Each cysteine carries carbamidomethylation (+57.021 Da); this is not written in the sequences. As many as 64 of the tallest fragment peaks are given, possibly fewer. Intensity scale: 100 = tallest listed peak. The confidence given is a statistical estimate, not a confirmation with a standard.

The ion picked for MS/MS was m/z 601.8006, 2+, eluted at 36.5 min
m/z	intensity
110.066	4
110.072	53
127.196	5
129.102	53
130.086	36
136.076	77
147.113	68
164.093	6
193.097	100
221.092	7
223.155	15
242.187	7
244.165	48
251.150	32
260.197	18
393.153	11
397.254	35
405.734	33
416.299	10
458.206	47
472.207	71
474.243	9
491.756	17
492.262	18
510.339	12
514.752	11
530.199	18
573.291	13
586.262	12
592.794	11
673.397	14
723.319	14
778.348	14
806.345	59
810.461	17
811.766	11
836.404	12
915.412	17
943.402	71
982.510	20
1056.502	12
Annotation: 193.097 (a2), 136.076 (imm(Y)), 472.207 (b8++), 943.402 (b8), 147.113 (y1), 806.345 (b7), 110.072 (imm(H)), 129.102 (y1-H2O), 130.086 (y1-NH3), 397.254 (y3), 405.734 (y6++), 251.150 (IH internal), 982.510 (y8), 260.197 (y2), 492.262 (y8++ isotope), 530.199 (b5), 810.461 (y6), 491.756 (y8++), 915.412 (a8), 223.155 (IH-CO internal), 673.397 (y5), 778.348 (a7), 573.291 (y9++), 510.339 (y4), 592.794 (precursor-H2O++), 221.092 (b2), 242.187 (y2-H2O)
Putative IDs: {"GYGDHYIHIK": 0.99}
Modified residues: none
Mass error: -1.1 ppm
Matched intensity: 81%
From protein: DnaJ homolog subfamily A member 3, mitochondrial (DNAJA3, Q96EY1)
Precursor neutral mass: 1201.587 Da
Residues the ladder does not order: G3-D4

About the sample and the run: Sample source (organism): Homo sapiens. Precursor fragmentation: HCD.